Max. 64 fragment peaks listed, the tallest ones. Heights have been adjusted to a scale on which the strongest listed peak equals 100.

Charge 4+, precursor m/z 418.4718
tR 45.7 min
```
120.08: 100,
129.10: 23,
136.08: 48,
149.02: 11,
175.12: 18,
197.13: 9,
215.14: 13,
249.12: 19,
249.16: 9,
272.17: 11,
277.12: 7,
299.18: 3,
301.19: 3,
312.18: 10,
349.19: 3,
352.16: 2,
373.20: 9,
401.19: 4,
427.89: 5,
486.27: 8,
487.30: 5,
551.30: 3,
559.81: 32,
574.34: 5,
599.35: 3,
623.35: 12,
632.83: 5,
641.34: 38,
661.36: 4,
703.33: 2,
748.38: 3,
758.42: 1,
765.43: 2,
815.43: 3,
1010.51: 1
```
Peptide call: FELYFRGPSSSKPR
Chance of being right: 99%
Modifications: none; Chemical formula: C77H115N21O21; Monoisotopic mass: 1669.8576 Da; Intensity explained: 72%; Bonds covered: 11 of 13; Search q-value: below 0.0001; Source protein: DNA replication licensing factor MCM7 (Mcm7, Q61881); Residues: 134-147; Species: Mus musculus
Assignments: 175.12 is y1, 272.17 is y2, 487.30 is y4, 574.34 is y5, 661.36 is y6, 758.42 is y7, 815.43 is y8, 486.27 is y9^2, 559.81 is y10^2, 641.34 is y11^2, 427.89 is y11^3, 277.12 is b2, 1010.51 is b8, 551.30 is y10-NH3^2, 632.83 is y11-NH3^2, 249.12 is a2, 120.08 is Imm-F, 136.08 is Imm-Y

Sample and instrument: Biological source: Mus musculus. Conditions of this sample: material: nuclear extract; extract: GFP-trap immunoprecipitate. Proteolysis was carried out with trypsin. Setup: Q Exactive HF-X, HCD.